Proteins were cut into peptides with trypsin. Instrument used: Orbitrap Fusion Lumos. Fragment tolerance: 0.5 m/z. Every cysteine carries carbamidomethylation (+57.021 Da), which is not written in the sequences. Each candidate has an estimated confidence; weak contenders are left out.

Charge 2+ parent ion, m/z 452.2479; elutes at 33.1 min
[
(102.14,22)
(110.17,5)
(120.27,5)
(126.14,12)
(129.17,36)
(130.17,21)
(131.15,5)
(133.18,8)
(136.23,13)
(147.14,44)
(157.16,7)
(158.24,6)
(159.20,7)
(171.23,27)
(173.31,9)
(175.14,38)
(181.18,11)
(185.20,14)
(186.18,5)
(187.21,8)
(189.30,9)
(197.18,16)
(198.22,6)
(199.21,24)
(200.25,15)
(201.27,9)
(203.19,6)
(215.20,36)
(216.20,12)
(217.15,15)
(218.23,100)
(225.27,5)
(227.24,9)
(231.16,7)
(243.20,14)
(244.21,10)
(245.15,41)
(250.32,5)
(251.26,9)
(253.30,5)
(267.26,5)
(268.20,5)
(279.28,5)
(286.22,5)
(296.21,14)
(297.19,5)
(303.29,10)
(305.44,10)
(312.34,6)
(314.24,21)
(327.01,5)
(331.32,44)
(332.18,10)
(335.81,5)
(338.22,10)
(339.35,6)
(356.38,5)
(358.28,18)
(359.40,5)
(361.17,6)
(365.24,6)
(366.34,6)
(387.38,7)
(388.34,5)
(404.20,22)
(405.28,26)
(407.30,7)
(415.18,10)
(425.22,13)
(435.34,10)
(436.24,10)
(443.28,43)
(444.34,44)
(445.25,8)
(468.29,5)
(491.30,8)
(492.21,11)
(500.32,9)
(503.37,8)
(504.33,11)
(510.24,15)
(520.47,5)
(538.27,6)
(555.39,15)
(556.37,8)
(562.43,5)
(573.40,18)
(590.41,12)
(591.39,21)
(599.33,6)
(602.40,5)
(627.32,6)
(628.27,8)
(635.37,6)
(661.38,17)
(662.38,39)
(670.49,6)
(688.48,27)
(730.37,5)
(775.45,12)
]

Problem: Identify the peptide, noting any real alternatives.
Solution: EIASVTGAR
Estimated probability: 0.99
Could also be: none close

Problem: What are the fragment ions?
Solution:
  175.14 y1
  303.29 y3
  404.20 y4
  503.37 y5
  590.41 y6
  661.38 y7
  331.32 y7^2
  243.20 b2
  314.24 b3
  500.32 b5
  157.16 y1-18
  225.27 b2-18
  296.21 b3-18
  102.14 a1
  215.20 a2
  443.28 precursor-18^2

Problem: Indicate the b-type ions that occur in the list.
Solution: b2, b3 and b5.

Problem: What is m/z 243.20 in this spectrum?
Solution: m/z 243.20: b2, the first 2 residues (EI), charge 1+.

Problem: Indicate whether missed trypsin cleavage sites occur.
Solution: Count: 0.

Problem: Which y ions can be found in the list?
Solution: y1, y3, y4, y5, y6 and y7.